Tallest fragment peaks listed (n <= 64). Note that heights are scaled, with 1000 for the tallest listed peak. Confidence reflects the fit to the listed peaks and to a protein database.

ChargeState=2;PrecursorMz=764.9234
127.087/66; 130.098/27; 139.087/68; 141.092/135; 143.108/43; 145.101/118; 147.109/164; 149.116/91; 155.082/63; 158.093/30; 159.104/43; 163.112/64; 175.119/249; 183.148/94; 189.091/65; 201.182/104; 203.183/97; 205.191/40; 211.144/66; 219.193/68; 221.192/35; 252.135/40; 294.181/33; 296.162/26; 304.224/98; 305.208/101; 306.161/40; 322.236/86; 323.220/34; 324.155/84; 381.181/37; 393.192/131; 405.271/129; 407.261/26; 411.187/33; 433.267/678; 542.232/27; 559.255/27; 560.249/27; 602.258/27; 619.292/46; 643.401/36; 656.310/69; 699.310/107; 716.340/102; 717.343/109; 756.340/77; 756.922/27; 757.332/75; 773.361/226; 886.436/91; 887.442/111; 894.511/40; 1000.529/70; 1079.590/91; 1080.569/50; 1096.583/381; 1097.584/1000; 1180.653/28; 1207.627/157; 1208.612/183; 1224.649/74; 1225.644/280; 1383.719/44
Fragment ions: 175.119 (y1 +R); 306.161 (y2 +M); 393.192 (y3 +S); 619.292 (y5 +PE); 716.340 (y6 +P); 773.361 (y7 +G); 886.436 (y8 +L); 1096.583 (y10 +PL); 433.267 (b1 +[iTRAQ8plex]-Q); 643.401 (b3 +PL); 158.093 (y1-NH3); 602.258 (y5-NH3); 699.310 (y6-NH3); 756.340 (y7-NH3); 405.271 (a1); 252.135 (int GPP); 324.155 (int PPE); 411.187 (int PPES); 542.232 (int PPESM)
Top hit: [iTRAQ8plex]-QPLLGPPESMR, 0.99
Modified residues: an iTRAQ 8-plex tag on the N-terminus
Chemical formula: C60[13C]7H113N18[15N]O19S
Monoisotopic mass: 1527.8386 Da
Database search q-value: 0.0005
Measured neutral mass: 1527.832 Da
Residues the ladder does not order: P2-L3, P7-E8

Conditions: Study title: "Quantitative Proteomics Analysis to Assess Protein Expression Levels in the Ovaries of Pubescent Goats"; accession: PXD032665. The sample was taken from Capra hircus. The proteins underwent trypsin digestion. The mass spectrometer was Q Exactive HF.